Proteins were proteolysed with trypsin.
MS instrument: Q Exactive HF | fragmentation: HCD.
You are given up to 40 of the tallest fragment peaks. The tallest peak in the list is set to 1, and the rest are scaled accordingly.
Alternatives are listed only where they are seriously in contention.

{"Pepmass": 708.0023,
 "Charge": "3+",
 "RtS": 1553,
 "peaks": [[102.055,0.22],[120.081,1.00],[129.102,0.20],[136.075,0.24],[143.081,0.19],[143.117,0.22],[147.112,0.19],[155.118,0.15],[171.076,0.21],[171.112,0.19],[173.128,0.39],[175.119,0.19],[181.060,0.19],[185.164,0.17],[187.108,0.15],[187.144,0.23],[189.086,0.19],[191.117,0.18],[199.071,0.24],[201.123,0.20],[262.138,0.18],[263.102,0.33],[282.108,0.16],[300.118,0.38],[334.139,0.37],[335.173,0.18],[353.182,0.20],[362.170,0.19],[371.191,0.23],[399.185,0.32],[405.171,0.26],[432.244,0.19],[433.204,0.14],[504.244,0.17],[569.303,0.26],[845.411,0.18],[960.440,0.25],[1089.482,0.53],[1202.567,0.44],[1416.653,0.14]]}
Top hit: ESTVAAFDVIEDFEHGIDK
Estimated confidence: firm
Modifications: none
Molecular formula: C94H140N22O34
Calculated mass: 2120.9902 Da
Explained intensity: 71%
Bond coverage: 9 of 18
Identified fragments:
- y1, 147.112
- y2, 262.138
- y4, 432.244
- y5, 569.303
- y7, 845.411
- y8, 960.440
- y9, 1089.482
- y10, 1202.567
- y12, 1416.653
- y1-H2O, 129.102
- b2-H2O, 199.071
- b3-H2O, 300.118
- b4-H2O, 399.185
- a1, 102.055
- a2, 189.086
- int(AA), 143.081
- int(VA-CO), 143.117
- int(VA), 171.112
- int(TV-CO), 173.128
- int(TV), 201.123
- int(FD), 263.102
- int(AFD), 334.139
- int(FDV), 362.170
- int(AFDV), 433.204
- F immonium, 120.081